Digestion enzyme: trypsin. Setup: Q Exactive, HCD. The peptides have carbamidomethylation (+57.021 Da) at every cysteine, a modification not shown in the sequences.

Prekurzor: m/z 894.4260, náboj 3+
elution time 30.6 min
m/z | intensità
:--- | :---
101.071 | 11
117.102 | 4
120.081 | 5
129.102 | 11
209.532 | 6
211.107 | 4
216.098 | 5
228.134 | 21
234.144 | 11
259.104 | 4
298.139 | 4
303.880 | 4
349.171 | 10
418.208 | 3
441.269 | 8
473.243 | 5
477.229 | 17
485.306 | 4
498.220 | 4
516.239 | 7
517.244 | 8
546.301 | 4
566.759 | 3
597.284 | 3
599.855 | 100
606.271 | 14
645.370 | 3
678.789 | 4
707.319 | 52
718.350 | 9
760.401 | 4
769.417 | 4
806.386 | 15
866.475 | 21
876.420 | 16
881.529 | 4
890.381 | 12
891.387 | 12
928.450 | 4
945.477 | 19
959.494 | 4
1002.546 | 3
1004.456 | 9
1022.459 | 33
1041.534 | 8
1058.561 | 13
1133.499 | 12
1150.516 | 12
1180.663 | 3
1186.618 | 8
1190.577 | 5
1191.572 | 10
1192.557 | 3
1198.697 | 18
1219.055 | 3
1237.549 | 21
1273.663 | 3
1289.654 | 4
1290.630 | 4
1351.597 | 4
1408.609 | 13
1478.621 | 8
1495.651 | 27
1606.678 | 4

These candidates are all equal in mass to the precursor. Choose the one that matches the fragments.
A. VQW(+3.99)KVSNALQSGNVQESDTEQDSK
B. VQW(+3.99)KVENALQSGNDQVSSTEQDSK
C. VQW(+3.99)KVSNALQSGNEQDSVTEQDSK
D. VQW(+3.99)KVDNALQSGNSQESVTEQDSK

Select D (VQW(+3.99)KVDNALQSGNSQESVTEQDSK). Matched b and y ion counts: 9 for A, 10 for B, 10 for C and 22 for D.

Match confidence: probable
Peaks accounted for: immonium Q 101.07; y1-H2O 129.10; b2-NH3 211.11; int(QS) 216.10; b2 228.13; y2 234.14; int(SGN) 259.10; y3 349.17; b3 418.21; b8^2+ 473.24; y4 477.23; b4 546.30; y10-H2O^2+ 566.76; y5 606.27; b5 645.37; y6 707.32; b6 760.40; y7 806.39; b8-NH3 928.45; b8 945.48; y9-H2O 1004.46; y9 1022.46; b9-NH3 1041.53; b9 1058.56; y10-NH3 1133.50; y10 1150.52; b10 1186.62; y22-NH3^2+ 1219.06; y11 1237.55; b11 1273.66; y12 1351.60; y13 1408.61; y14-NH3 1478.62; y14 1495.65; y15-NH3 1606.68